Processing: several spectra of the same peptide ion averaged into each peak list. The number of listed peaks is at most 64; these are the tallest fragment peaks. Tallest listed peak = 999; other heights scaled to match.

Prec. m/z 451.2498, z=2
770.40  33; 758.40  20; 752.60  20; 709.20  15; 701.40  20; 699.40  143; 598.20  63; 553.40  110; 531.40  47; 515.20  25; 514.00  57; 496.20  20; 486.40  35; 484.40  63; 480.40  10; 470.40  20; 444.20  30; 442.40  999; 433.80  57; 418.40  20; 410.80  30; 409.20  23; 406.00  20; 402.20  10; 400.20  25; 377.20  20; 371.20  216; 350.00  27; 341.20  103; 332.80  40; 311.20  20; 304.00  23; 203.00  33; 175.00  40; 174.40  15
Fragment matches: precursor-H2O++ (442.40), y3 (371.20), y6 (699.40), y6-H2O++ (341.20), y4 (484.40), y5 (598.20), b5 (531.40), b2 (203.00), y7 (770.40), b4-H2O (400.20), b3 (304.00)
Ranking: {"MATNLPVR": 0.99}
Elemental formula: C38H68N12O11S
Explained intensity: 71%
Backbone bonds with an ion: 5 of 7
Residues whose order the peaks leave open: P6-R8

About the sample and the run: Sample from Danio rerio. The fragmentation method was CID. Low-resolution MS/MS; allow 0.5 m/z on fragment masses.